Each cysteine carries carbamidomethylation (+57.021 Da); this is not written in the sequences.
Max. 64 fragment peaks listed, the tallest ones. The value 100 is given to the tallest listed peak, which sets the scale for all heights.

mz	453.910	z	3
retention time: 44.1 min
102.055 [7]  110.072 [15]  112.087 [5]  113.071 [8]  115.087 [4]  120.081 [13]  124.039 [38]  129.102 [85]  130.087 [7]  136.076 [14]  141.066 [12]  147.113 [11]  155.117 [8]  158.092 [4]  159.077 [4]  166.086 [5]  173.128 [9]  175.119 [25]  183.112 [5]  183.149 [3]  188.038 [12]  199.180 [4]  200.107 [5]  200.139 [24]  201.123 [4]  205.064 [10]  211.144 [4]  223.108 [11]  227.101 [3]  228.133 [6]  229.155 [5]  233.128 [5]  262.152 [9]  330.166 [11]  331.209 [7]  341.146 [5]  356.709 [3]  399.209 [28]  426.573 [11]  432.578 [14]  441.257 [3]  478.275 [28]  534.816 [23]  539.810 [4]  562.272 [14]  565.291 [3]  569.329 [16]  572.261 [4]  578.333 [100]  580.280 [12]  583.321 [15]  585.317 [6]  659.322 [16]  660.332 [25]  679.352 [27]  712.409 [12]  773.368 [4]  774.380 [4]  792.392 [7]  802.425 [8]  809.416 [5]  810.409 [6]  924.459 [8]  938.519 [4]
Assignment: GM[+15.9949]SISRPNAVVGR [very high]
Formula: C55H98N20O18S
Monoisotopic mass: 1358.7089 Da
Cleavages seen: 6 of 12
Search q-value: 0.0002
Protein match: Beta-1,4-galactosyltransferase 1 (B4galt1, P15535)
Position in protein: 326-338
Taxon: Mus musculus
Annotation:
imm R-17 112.087
b2-64 141.066
y1-17 158.092
y1 175.119
b2 205.064
y3 331.209
y7(2+) 356.709
precursor-64(3+) 432.578
y9(2+) 478.275
y10(2+) 534.816
y11-18(2+) 569.329
y11(2+) 578.333
y7 712.409
y9-17 938.519
Likely also present: VKTDRPLPENPYHSR, charge 4, m/z 452.99; its peaks: y2 262.152, y3 399.209, y4 562.272, y5 659.322, y6 773.368

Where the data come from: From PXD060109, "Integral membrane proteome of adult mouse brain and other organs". The specimen is from Mus musculus. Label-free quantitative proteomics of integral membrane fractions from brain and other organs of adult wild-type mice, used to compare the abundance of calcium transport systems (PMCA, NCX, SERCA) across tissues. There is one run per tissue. The sample: genotype: wild type; material: intestine; extract: integral membrane fraction (carbonate-extracted); time: adult. For digestion, trypsin was used.